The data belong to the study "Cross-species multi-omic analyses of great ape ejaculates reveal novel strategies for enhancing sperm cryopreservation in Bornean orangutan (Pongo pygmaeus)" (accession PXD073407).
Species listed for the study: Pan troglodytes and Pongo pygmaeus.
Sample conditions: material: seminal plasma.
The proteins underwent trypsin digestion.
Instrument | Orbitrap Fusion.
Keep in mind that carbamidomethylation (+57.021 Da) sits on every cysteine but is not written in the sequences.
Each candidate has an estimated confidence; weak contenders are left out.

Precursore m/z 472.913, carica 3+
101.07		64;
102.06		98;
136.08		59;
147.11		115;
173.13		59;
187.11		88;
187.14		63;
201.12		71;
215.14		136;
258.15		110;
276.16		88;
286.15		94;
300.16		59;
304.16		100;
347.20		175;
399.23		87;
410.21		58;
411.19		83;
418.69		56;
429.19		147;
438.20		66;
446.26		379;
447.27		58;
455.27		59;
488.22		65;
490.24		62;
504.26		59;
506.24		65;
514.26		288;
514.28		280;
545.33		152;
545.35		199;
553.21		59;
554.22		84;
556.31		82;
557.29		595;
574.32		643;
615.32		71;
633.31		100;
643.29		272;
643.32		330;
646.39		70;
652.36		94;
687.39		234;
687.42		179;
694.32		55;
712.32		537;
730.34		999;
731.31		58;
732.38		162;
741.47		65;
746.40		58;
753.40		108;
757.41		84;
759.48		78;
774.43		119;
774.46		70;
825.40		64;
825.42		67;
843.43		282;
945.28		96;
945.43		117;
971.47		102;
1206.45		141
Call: RELDESLQVAEK, probability 99%
Mods: none | Elemental formula: C59H101N17O23 | Calculated mass: 1415.7256 Da | Explained intensity: 59% | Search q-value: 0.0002 | Taxon: Pan troglodytes | Measured neutral mass: 1415.717 Da | Stretches of unproven order: R1-E2
Fragment ions:
| m/z | ion |
|---|---|
| 101.07 | immonium Q |
| 102.06 | immonium E |
| 147.11 | y_1 |
| 173.13 | int. SL-CO |
| 201.12 | int. SL |
| 258.15 | y_2-H2O |
| 276.16 | y_2 |
| 286.15 | b_2 |
| 347.20 | y_3 |
| 399.23 | b_3 |
| 446.26 | y_4 |
| 514.26 | b_4 |
| 556.31 | y_5-H2O |
| 557.29 | y_5-NH3 |
| 574.32 | y_5 |
| 643.29 | b_5 |
| 687.39 | y_6 |
| 712.32 | b_6-H2O |
| 730.34 | b_6 |
| 757.41 | y_7-NH3 |
| 774.43 | y_7 |
| 825.42 | b_7-H2O |
| 843.43 | b_7 |
| 971.47 | b_8 |